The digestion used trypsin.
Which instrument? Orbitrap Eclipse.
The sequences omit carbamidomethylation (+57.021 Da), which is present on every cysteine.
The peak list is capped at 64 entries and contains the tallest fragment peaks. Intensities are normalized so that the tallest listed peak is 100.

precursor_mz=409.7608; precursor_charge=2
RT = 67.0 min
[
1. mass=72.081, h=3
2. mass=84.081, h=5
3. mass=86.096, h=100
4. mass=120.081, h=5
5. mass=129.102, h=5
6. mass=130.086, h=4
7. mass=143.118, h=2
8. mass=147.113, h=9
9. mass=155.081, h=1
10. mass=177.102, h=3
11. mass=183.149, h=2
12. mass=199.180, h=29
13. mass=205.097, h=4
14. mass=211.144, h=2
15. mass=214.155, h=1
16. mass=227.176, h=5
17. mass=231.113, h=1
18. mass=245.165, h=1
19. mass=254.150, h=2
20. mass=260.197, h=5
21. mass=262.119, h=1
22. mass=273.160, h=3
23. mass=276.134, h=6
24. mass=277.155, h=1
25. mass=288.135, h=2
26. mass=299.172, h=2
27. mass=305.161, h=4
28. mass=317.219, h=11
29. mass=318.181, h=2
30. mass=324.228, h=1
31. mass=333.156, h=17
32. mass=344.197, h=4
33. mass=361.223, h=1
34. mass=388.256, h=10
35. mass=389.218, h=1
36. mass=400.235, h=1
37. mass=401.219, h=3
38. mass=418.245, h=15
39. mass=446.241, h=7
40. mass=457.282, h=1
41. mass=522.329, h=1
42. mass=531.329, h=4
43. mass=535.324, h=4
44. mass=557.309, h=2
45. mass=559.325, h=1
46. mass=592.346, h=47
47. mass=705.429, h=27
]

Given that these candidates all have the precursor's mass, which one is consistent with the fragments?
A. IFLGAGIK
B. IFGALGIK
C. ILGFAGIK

Choose C, ILGFAGIK. For the b and y ions, the match counts are 6 for A, 7 for B and 9 for C.

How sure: very high
Fragment ions: 147.113: y1, 260.197: y2, 317.219: y3, 388.256: y4, 535.324: y5, 592.346: y6, 705.429: y7, 227.176: b2, 559.325: b6, 129.102: y1-H2O, 130.086: y1-NH3, 199.180: a2, 531.329: a6, 177.102: int GF-CO, 205.097: int GF, 276.134: int GFA, 318.181: int LGF, 333.156: int GFAG, 389.218: int LGFA, 84.081: Imm-K-NH3, 86.096: Imm-L/I, 120.081: Imm-F